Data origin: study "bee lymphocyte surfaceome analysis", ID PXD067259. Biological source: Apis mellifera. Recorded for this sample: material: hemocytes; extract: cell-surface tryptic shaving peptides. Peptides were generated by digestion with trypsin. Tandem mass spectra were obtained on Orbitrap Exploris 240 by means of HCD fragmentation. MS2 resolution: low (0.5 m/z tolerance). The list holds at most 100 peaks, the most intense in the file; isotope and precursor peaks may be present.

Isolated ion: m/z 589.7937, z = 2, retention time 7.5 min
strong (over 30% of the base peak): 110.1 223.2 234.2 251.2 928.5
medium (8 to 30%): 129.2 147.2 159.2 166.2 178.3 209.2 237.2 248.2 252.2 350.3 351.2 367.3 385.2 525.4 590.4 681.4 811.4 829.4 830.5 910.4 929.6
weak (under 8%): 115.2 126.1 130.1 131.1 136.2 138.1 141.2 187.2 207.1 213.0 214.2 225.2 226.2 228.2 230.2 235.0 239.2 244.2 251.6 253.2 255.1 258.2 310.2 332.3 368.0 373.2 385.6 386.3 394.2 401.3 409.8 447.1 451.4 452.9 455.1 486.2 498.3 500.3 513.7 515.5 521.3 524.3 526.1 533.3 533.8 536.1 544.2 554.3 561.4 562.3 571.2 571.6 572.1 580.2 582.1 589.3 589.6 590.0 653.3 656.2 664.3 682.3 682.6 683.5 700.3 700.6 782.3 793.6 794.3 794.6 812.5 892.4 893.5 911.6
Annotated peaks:
mz,ion
251.2,b_2+
110.1,immonium H
928.5,y_8+
223.2,a_2+
350.3,b_3+
829.4,y_7+
910.4,y_8-H2O+
385.2,y_3+
929.6,y_8+ isotope
367.3,y_3-H2O+
248.2,y_2+
129.2,y_1-H2O+
147.2,y_1+
811.4,y_7-H2O+
351.2,b_3+ isotope
830.5,y_7+ isotope
230.2,y_2-H2O+
500.3,y_4+
332.3,b_3-H2O+
571.2,y_5+
700.3,y_6+
911.6,y_8-H2O+ isotope
554.3,y_5-NH3+
Peptide: LHVEEADHTK
Assignment confidence: firm
Could also be: none close
Mods: none
Formula: C50H79N15O18
Monoisotopic mass: 1177.5728 Da
Error: +0.1 ppm
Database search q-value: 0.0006
Protein: Reticulocalbin-3 (411647, A0A7M7R8D8)
Specificity: one end was not made by the enzyme
Stretches of unproven order: L1-H2